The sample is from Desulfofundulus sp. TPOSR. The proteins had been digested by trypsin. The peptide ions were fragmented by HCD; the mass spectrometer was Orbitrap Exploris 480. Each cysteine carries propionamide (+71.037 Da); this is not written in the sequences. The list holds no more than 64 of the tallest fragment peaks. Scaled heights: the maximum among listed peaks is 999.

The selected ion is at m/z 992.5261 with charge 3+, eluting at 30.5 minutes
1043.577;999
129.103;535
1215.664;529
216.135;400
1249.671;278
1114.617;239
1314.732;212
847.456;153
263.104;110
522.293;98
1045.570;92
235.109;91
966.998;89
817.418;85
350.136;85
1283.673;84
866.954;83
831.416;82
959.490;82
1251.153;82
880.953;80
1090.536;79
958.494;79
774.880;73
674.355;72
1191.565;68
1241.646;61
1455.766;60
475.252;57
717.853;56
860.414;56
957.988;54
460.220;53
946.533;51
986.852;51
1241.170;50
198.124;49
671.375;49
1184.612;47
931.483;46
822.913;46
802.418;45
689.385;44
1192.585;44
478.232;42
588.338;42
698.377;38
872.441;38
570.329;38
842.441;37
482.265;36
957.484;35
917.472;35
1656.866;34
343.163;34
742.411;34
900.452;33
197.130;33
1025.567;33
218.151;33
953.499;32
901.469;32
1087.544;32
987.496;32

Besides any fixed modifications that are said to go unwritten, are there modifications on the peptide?
No modifications to list.

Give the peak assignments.
  218.151 y2+ +AK
  475.252 y4+ +EQ
  588.338 y5+ +L
  689.385 y6+ +T
  847.456 y8+ +GT
  946.533 y9+ +V
  1043.577 y10+ +P
  522.293 y10++
  1114.617 y11+ +A
  1215.664 y12+ +T
  1314.732 y13+ +V
  1249.671 y24++
  263.104 b2+ +DF
  350.136 b3+ +S
  478.232 b4+ +K
  674.355 b6+ +PV
  860.414 b8+ +GE
  959.490 b9+ +V
  1090.536 b10+ +M
  1191.565 b11+ +T
  717.853 b13++ +KD
  774.880 b14++ +N
  831.416 b15++ +L
  880.953 b16++ +V
  931.483 b17++ +T
  966.998 b18++ +A
  1251.153 b24++
  129.103 y1-H2O+
  570.329 y5-H2O+
  671.375 y6-H2O+
  1025.567 y10-H2O+
  460.220 b4-H2O+
  822.913 b15-NH3++
  872.441 b16-NH3++
  957.988 b18-H2O++
  235.109 a2+
  986.852 parent-NH3+++
  197.130 int(PV)
  198.124 int(SK-H2O)
  216.135 int(SK)
  343.163 int(DNL)
  482.265 int(PVGEV)
  958.494 b18-H2O++ 13C

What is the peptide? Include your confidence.
DFSKPVGEVMTKDNLVTAPVGTTLEQAK
Certainty: very strong

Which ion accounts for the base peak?
The annotation at m/z 1043.577 is y10+, which stands for the last 10 residues (PVGTTLEQAK), charge 1+.

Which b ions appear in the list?
b2, b3, b4, b6, b8, b9, b10, b11, b13, b14, b15, b16, b17, b18 and b24.

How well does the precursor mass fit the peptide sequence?
With a calculated m/z of 992.5180, the error comes to +8.2 ppm.